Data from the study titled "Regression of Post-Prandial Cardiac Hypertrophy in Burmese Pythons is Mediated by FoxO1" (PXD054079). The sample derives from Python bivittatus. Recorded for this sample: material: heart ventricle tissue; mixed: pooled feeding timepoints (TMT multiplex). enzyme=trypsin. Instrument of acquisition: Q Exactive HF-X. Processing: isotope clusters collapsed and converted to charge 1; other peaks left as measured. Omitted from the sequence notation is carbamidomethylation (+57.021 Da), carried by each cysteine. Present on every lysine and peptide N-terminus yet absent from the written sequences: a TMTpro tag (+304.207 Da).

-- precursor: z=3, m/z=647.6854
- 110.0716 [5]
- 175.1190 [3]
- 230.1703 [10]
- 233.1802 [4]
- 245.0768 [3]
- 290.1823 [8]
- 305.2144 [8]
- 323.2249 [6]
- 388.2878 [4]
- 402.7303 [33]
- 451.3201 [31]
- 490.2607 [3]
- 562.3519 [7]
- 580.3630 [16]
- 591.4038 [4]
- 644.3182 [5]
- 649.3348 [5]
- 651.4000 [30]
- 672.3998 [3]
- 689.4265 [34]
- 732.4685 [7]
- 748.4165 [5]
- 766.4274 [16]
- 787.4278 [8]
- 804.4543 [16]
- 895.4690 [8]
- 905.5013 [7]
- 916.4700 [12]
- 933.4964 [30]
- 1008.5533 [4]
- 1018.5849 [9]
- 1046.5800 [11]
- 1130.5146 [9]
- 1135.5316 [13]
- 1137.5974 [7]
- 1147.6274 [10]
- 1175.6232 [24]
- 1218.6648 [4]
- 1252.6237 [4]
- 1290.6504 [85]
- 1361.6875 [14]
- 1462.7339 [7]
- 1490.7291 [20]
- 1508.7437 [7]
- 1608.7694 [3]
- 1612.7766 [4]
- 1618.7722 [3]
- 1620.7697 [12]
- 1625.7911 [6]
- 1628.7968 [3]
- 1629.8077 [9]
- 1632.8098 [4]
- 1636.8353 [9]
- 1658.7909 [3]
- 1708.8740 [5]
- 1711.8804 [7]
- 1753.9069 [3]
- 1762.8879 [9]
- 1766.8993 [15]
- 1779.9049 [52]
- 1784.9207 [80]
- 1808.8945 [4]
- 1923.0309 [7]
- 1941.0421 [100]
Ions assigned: 451.3201 [y1 +K] | 580.3630 [y2 +E] | 651.4000 [y3 +A] | 766.4274 [y4 +D] | 895.4690 [y5 +E] | 1008.5533 [y6 +L] | 1137.5974 [y7 +E] | 1252.6237 [y8 +D] | 689.4265 [b3 +RLD] | 804.4543 [b4 +D] | 402.7303 [b4(2+)] | 933.4964 [b5 +E] | 1046.5800 [b6 +L] | 1175.6232 [b7 +E] | 1290.6504 [b8 +D] | 1361.6875 [b9 +A] | 1490.7291 [b10 +E] | 562.3519 [y2-H2O] | 748.4165 [y4-H2O] | 1462.7339 [y10-H2O] | 672.3998 [b3-NH3] | 787.4278 [b4-NH3] | 916.4700 [b5-NH3] | 905.5013 [a5] | 1018.5849 [a6] | 1147.6274 [a7] | 1941.0421 [prec] | 245.0768 [int(DE)] | 305.2144 [tag ion]
Suggested sequence: RLDDELEDAEK
Reliability: 99%
PTMs: only the fixed ones; Formula: C70[13C]14H139N17[15N]4O30; Precursor error: -0.2 ppm; Matched intensity: 63%; Bond coverage: 8 of 10; Protein match: 26S proteasome non-ATPase regulatory subunit 6 (PSMD6, A0A9F2R4Z5); Protein positions: 83-93; Precursor neutral mass: 1940.034 Da; Stretches of unproven order: R1-D3